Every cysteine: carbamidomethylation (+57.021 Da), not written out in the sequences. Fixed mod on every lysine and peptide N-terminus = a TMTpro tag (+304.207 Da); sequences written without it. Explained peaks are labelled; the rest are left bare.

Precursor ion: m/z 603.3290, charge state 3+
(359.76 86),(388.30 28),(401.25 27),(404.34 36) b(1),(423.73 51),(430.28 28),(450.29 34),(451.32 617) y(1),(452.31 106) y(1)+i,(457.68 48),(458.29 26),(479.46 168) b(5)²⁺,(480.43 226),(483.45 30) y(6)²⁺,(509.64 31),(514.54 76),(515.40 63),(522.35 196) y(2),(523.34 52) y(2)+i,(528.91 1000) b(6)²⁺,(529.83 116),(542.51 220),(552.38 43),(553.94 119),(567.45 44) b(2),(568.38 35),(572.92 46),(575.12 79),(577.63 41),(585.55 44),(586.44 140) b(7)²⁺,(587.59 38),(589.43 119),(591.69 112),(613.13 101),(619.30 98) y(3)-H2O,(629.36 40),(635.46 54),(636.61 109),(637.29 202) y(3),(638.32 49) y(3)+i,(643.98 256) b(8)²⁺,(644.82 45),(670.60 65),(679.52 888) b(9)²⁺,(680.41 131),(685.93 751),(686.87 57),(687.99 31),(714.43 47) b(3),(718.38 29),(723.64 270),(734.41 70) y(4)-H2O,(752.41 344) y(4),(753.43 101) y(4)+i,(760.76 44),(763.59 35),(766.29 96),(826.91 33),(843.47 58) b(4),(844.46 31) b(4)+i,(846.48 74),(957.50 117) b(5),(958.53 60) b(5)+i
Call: VYFENVDDAK
Confidence in the match: 99%
Theoretical neutral mass: 1806.9649 Da
Error: +0.1 ppm
Bonds covered: 9 of 9
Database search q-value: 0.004
Source protein: Transformer-2 protein homolog beta (TRA2B, P62995)
Measured neutral mass: 1806.965 Da
Stretches of unproven order: none

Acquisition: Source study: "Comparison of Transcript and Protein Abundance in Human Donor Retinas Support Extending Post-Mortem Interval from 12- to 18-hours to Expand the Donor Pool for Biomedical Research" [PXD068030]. This one is from Homo sapiens. Conditions of this sample: material: retina (macular punch inferior to fovea); mixed in multiplex: post-mortem interval 12 h and 18 h, 7 donors; fraction: high pH fraction 26% acetonitrile. The proteins were cleaved with trypsin. Which instrument and fragmentation? Orbitrap Eclipse and CID. Fragment tolerance: 0.5 m/z.